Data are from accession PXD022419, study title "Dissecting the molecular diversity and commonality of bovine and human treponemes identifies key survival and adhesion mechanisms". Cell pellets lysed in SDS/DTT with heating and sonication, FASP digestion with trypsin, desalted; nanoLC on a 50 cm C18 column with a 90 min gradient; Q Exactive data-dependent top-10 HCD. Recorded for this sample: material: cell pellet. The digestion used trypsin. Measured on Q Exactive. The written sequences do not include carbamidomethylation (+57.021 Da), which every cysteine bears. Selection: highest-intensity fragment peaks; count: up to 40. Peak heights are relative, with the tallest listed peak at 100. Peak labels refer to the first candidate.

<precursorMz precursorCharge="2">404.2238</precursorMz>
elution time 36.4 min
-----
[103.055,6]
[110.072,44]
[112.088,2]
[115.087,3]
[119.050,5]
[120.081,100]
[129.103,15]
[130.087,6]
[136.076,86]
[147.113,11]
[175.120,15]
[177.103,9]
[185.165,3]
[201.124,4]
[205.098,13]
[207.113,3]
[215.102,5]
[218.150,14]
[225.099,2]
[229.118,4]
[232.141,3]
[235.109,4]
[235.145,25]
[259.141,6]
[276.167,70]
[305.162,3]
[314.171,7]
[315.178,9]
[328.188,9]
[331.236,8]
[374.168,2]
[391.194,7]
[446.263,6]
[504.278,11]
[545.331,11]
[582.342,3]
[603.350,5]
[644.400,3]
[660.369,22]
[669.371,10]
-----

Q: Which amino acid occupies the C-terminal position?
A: That is arginine (R).

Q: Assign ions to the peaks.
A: 175.120 (y1); 276.167 (y2); 391.194 (y3); 504.278 (y4); 603.350 (y5); 660.369 (y6); 205.098 (b2); 259.141 (y2-NH3); 374.168 (y3-NH3); 177.103 (a2); 201.124 (internal-ID-CO); 229.118 (internal-ID); 328.188 (internal-VID); 112.088 (immonium R-NH3); 120.081 (immonium F)

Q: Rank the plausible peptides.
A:
1. FGVIDTR	confident
Likely interfering peptide: YVVDLAK/2 at m/z 404.24, with 147.113 (y1); 218.150 (y2); 331.236 (y3); 446.263 (y4); 545.331 (y5); 644.400 (y6)